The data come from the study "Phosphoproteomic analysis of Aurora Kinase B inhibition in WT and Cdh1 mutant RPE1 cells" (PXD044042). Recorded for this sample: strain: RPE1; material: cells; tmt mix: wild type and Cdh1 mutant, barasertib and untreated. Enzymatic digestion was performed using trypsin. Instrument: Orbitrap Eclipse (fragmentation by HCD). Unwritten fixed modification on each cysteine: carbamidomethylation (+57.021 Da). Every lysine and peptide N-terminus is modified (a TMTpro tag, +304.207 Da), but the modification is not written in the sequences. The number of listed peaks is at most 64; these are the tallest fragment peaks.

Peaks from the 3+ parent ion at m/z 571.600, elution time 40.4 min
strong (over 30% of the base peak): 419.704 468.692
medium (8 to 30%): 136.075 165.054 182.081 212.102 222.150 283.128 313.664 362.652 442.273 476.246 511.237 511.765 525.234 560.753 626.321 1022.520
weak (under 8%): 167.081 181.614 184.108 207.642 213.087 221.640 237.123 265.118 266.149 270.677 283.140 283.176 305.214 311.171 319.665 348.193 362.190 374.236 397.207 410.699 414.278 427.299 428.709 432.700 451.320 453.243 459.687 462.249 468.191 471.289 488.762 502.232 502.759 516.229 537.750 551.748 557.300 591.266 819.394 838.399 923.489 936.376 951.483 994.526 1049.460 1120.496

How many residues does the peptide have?
12 residues long.

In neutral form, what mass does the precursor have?
It is 1711.778 Da, since (m/z − 1.00728) × 3 gives that value.

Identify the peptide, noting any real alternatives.
HDS[+79.9663]PDLAPNVTY
Posterior probability: 99%

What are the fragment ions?
imm(Y): 136.075
y1: 182.081
int. PN-CO: 184.108
int. PN: 212.102
int. PD: 213.087
b1++: 221.640
y2-H2O: 265.118
y2: 283.128
int. APN: 283.140
cleaved tag: 305.214
int. PNV: 311.171
b3-H3PO4++: 313.664
b4-H3PO4++: 362.190
b3++: 362.652
int. PDLA: 397.207
a1: 414.278
b5-H3PO4++: 419.704
b1: 442.273
b5-H2O++: 459.687
b5++: 468.692
b6-H3PO4++: 476.246
b7-H3PO4++: 511.765
b6-H2O++: 516.229
b6++: 525.234
b7-H2O++: 551.748
b2: 557.300
b7++: 560.753
b3-H3PO4: 626.321
b5-H3PO4: 838.399
b5: 936.376
b6-H3PO4: 951.483
b7-H3PO4: 1022.520
b6: 1049.460
b7: 1120.496

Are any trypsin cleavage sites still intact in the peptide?
None.

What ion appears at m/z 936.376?
The ion b5 gives the peak at m/z 936.376; it corresponds to the first 5 residues (HDSPD), charge 1+.

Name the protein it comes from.
BUD13 homolog (BUD13, Q9BRD0), residues 269 to 280.